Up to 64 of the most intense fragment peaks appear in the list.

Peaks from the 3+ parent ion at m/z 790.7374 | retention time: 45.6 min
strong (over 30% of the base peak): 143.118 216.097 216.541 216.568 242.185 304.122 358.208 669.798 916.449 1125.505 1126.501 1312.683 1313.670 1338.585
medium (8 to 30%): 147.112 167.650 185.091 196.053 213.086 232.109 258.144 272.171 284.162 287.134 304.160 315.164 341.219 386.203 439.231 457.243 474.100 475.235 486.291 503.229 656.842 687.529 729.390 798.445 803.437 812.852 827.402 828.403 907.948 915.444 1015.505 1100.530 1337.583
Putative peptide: GLSGAAVC[+57.0215]VSGVPSEGQAEKPLEK [strong]
Mods: carbamidomethylation on C8 | Mass error: +0.3 ppm | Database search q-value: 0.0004 | Protein match: TBC1 domain family member 8B (TBC1D8B, F1MSJ6) | Residues: 1042-1065 | Protein's organism: Bos taurus | Stretches of unproven order: G1-L2, C8-V12, P13-K20, P21-E23
What each peak is: a2 = 143.12 | y1 = 147.11 | SGA internal = 216.10 | b3 = 258.14 | VPS internal = 284.16 | SGAA internal = 287.13 | b4 = 315.16 | a5 = 358.21 | b5 = 386.20 | b6-H2O = 439.23 | b6 = 457.24 | y4 = 486.29 | y12++ = 656.84 | y17++ = 907.95 | y22++ = 1100.53 | y12 = 1312.68

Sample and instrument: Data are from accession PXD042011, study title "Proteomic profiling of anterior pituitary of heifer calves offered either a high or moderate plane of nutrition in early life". The sample under study is from Bos taurus. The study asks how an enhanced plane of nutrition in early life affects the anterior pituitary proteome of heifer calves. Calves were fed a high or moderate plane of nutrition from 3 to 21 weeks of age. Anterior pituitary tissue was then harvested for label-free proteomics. Conditions of this sample: material: anterior pituitary; treatment: high plane of nutrition; time: 21 weeks of age. Protein digestion was performed with trypsin. How were the spectra acquired? On Q Exactive HF, using HCD.